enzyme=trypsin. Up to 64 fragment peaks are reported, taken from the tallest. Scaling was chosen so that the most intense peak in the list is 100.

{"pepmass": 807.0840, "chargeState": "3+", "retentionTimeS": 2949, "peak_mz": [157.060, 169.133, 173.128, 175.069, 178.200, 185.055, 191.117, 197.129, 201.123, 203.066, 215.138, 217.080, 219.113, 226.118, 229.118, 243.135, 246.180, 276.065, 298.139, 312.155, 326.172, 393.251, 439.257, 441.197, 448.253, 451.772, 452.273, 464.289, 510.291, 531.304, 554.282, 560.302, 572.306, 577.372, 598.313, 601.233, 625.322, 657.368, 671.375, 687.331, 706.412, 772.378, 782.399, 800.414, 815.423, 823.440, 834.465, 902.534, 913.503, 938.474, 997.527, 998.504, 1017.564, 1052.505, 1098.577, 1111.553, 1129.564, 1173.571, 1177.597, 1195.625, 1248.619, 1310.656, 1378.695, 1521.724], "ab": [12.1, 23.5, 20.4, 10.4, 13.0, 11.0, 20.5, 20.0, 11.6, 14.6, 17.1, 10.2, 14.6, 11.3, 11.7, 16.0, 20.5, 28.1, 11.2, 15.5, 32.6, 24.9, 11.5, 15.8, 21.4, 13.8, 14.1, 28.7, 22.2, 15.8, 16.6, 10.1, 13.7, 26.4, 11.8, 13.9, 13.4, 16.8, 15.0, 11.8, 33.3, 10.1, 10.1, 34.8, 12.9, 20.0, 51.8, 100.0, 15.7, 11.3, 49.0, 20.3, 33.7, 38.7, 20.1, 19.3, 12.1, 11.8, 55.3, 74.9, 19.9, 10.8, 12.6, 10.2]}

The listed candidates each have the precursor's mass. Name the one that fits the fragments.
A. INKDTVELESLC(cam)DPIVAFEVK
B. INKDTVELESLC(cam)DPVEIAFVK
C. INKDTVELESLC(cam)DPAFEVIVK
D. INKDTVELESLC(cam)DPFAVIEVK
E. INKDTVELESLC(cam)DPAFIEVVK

The answer is B, INKDTVELESLC(cam)DPVEIAFVK. The b and y ions that match come to 10 for A, 14 for B, 10 for C, 10 for D and 11 for E.

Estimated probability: 0.99
Peak labels: 197.129: y3^2; 246.180: y2; 312.155: int DPV; 326.172: int PVE; 393.251: y3; 439.257: int PVEI; 441.197: int DPVE; 448.253: b8-H2O^2; 451.772: y8^2; 452.273: y8^2 13C; 464.289: y4; 510.291: int PVEIA; 572.306: b5; 577.372: y5; 671.375: b6; 706.412: y6; 782.399: b7-H2O; 800.414: b7; 902.534: y8; 913.503: b8; 1017.564: y9; 1177.597: y10